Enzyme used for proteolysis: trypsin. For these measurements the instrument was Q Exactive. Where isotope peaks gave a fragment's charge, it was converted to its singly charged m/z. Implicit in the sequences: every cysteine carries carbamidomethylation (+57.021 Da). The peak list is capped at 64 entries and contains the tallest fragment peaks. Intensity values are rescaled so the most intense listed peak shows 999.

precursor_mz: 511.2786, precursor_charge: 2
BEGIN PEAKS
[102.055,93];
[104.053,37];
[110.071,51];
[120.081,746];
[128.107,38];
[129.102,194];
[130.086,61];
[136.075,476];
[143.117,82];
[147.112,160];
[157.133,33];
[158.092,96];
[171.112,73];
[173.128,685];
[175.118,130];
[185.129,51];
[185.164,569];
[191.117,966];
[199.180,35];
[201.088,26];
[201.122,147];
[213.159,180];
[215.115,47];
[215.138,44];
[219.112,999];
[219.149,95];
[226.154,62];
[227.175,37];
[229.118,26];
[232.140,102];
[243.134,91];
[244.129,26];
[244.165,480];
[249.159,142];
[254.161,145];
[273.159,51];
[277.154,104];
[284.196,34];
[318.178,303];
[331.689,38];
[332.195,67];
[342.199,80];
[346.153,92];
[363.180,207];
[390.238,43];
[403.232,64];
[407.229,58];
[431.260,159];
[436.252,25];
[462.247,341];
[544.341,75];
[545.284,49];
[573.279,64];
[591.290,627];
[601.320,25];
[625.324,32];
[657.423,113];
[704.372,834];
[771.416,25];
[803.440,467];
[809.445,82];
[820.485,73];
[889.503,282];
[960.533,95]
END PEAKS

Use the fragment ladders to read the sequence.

The neutral mass is 1020.543 Da for the 2+ precursor at m/z 511.2786.

The y series is read from the C-terminus and starts from water plus a proton (19.018):
y1 175.118: +156.100 = R
y2 232.140: +57.022 = G
y3 363.180: +131.040 = M
y4 462.247: +99.067 = V
y5 591.290: +129.043 = E
y6 704.372: +113.082 = L/I
y7 803.440: +99.068 = V
The gap from the last y ion to the whole peptide (MH+) is 218.11, which corresponds to a gap that could be A + F

For the b series, read from the N-terminus and start from a proton (1.007):
b2 219.112: +218.105 = a gap that could be A + F
b3 318.178: +99.066 = V
b4 431.260: +113.082 = L/I

So far the sequence reads [218.105]VLEVMGR, with masses in place of the unread parts. Any L could be I.

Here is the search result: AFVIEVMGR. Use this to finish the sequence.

Gap 218.105 -> AF (218.106)
Total: 1020.543 Da calculated, 1020.543 Da from the precursor.

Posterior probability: 0.99
Marked peaks: Imm-E 102.06, Imm-M 104.05, Imm-F 120.08, y1-NH3 158.09, y1 175.12, int. VI-CO 185.16, a2 191.12, int. EV-CO 201.12, int. VI 213.16, y2-NH3 215.12, int. IE-CO 215.14, b2 219.11, int. EV 229.12, y2 232.14, int. IE 243.13, b3 318.18, int. VIE 342.20, y3-NH3 346.15, y3 363.18, b4 431.26, y4 462.25, y5-H2O 573.28, y5 591.29, y6 704.37, y7 803.44